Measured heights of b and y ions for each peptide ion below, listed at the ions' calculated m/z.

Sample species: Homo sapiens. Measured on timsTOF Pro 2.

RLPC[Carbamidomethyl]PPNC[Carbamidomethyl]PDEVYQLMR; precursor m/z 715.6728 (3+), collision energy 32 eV
270.192;2222 b2
306.159;1111 y2
355.686;4397 y5++
367.245;2593 b3
418.216;5786 b7++
419.243;1759 y3
498.231;10000 b8++
527.276;7314 b4
546.758;1019 b9++
547.302;2546 y4
575.782;2686 y9++
604.271;1157 b10++
655.797;2778 y10++
668.792;2361 b11++
710.365;4954 y5
809.434;1898 y6
809.871;1065 y13++
835.424;3010 b7
938.476;972 y7
995.455;3611 b8
1053.503;2964 y8
1150.556;3425 y9
1207.535;602 b10
1310.587;1111 y10
1336.577;1528 b11
1435.646;463 b12

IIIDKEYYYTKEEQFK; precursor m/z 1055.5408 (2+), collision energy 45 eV
294.181;3999 y2
422.240;3384 y3
455.286;10000 b4
551.282;2000 y4
680.325;3691 y5
712.424;5693 b6
909.468;7075 y7
1201.614;1846 b9
1235.594;3076 y9
1398.658;1692 y10
1655.795;9692 y12

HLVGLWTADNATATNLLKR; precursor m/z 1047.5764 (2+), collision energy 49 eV
350.219;5000 b3
407.240;3333 b4
520.324;10000 b5
706.404;8999 b6
878.488;4666 b8
916.557;3667 y8
1101.637;7002 y10
1178.595;7334 b11
1216.664;7002 y11
1287.702;3667 y12
1388.749;3333 y13
1574.828;3333 y14
1678.855;7002 b16
1687.913;8667 y15

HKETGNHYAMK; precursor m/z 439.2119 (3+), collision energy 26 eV
266.161;3899 b2
334.162;8135 b6++
382.181;4238 y6++
395.204;5591 b3
402.691;8984 b7++
484.223;6270 b8++
496.251;2034 b4
512.254;7798 y4
519.741;6104 b9++
585.261;10000 b10++
649.313;8643 y5
667.316;4575 b6
804.375;5762 b7
967.438;5762 b8
1050.467;1864 y9

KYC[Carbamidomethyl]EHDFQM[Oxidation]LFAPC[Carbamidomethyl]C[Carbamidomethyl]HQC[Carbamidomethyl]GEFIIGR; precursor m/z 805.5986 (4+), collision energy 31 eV
417.166;5757 b6++
490.700;6567 b7++
540.269;3333 y9++
554.729;4141 b8++
581.239;4243 b4
605.377;2424 y5
628.247;4749 b9++
684.789;10000 b10++
718.298;3333 b5
758.323;5151 b11++
791.441;1212 y7
793.842;3838 b12++
817.355;5859 y13++
833.325;3132 b6
852.874;3232 y14++
926.408;6665 y15++
951.472;8887 y8
980.393;3132 b7
982.950;1111 y16++
1056.468;4749 y17++
1079.530;4041 y9
1108.452;6567 b8
1216.589;1111 y10
1368.571;2627 b10
1586.677;3030 b12
1633.703;1111 y13